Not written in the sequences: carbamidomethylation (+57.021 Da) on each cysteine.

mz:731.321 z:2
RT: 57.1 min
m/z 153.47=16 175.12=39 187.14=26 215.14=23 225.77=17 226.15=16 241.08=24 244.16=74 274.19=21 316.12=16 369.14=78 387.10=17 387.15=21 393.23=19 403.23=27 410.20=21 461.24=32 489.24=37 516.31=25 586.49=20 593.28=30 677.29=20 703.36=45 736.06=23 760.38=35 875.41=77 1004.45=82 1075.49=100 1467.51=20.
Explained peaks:
y1	175.12
y2	274.19
y3	403.23
y4	516.31
y6	760.38
y7	875.41
y8	1004.45
y9	1075.49
b3	387.15
y10-H2O^2	593.28
b2-H2O	241.08
b3-H2O	369.14
internal AED	316.12
Top candidate: EEQAEDEDIEVR
ID confidence: 99%
Lower-ranked matches: nothing close
Modified residues: none; Formula: C58H92N16O28; Cleavages seen: 8 of 11; Source protein: Dihydrolipoyl dehydrogenase (lpdA, O66945); Protein's organism: Aquifex aeolicus; Observed mass: 1460.627 Da; Residues the ladder does not order: E1-Q3, E7-D8

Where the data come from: The sample under study is from Aquifex aeolicus. Experimental condition: strain: VF5; material: cells; medium: SME mineral medium with thiosulfate under H2/CO2; time: late exponential phase; extract: total protein extract (5% SDS), S-Trap digestion. Enzyme used for proteolysis: trypsin. Instrument: Q Exactive, HCD.